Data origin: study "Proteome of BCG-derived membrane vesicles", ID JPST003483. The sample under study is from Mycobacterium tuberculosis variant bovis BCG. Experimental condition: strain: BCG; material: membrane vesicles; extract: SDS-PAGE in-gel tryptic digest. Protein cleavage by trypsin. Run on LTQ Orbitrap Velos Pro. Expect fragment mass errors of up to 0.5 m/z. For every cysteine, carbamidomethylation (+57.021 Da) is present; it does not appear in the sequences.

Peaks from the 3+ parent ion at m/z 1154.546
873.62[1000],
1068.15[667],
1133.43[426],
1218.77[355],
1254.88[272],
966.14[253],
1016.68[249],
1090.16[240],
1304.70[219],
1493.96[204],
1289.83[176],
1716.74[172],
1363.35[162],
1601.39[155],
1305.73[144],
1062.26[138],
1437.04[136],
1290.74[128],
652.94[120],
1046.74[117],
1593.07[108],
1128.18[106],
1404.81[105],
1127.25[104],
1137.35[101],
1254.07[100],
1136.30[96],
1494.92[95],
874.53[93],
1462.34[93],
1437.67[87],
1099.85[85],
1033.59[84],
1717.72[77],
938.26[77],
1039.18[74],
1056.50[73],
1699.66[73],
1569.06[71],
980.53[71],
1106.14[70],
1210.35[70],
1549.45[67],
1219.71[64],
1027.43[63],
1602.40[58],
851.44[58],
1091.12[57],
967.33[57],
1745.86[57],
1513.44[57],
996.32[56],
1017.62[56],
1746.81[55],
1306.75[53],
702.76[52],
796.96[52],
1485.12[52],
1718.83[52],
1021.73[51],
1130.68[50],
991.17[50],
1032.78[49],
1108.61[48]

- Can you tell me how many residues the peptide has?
  The peptide has 31 residues.

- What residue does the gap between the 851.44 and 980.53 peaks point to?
  The distance between the peaks is 129.09, which fits the residue mass of glutamate (E), 129.04.

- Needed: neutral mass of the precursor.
  M = (m/z − 1.00728) × 3 = 3460.616 Da.

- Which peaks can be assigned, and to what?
  851.44 y7 | 980.53 y8 | 1108.61 y9 | 1304.70 y11 | 652.94 y11++ | 1745.86 y16 | 873.62 y16++ | 966.14 y18++ | 1016.68 y19++ | 1090.16 y20++ | 1218.77 y22++ | 1254.07 y23++ | 1289.83 y24++ | 1363.35 y25++ | 1437.04 y26++ | 1493.96 y27++ | 996.32 y27+++ | 1601.39 y29++ | 1068.15 y29+++ | 1716.74 b15 | 1128.18 b21++ | 1513.44 b28++ | 1137.35 b10-H2O | 1305.73 y11 M+1 | 1717.72 b15 M+1 | 1746.81 y16 M+1

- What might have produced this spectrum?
  FLSQNM[Oxidation]M[Oxidation]AAEQFTGQPGSTVPVKETIEAFDR
Assignment confidence: 99%

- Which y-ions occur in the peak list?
  y7, y8, y9, y11, y16, y18, y19, y20, y22, y23, y24, y25, y26, y27 and y29.